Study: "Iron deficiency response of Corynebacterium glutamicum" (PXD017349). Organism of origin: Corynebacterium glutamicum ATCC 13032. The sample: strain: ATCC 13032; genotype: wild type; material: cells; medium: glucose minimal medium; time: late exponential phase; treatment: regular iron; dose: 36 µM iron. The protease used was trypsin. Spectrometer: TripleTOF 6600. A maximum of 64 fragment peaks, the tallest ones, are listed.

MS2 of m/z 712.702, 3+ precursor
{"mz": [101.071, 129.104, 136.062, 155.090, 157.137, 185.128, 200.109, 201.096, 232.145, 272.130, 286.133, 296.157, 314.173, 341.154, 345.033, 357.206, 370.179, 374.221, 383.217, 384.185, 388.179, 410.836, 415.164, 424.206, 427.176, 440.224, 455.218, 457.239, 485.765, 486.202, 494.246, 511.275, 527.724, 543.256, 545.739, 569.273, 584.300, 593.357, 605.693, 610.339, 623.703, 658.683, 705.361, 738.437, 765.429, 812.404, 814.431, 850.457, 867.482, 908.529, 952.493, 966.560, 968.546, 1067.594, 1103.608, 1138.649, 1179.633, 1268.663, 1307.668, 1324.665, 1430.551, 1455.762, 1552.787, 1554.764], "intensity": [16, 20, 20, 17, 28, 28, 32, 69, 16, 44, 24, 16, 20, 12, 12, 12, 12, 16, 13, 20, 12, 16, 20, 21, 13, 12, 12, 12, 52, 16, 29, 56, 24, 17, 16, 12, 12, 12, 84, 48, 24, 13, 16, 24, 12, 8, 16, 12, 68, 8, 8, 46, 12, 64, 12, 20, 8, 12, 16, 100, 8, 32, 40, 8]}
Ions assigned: 374.221 y4, 511.275 y5, 610.339 y6, 738.437 y7, 867.482 y8, 966.560 y9, 1067.594 y10, 1138.649 y11, 1455.762 y14, 1552.787 y15, 185.128 b2, 314.173 b3, 584.300 b6, 812.404 b8, 494.246 y5-NH3, 850.457 y8-NH3, 1307.668 y13-NH3, 296.157 b3-H2O, 415.164 int PMGE, 486.202 int PMGEA, 101.071 imm(Q)
Best candidate: LAEAQAPMGEATVEKVHAAGR
Posterior probability: 0.99
Alternatives: none in contention
Modified residues: none
Matched intensity: 40%
Bonds covered: 13 of 20
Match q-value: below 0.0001
Protein match: Detergent sensitivity rescuer dtsR2 (Cgl0707, Q8NSG8)
Residues: 24-44
Taxon: Corynebacterium glutamicum
Neutral mass: 2135.084 Da
Order not shown by the fragments: L1-A2, A4-A6, G9-E10, A18-R21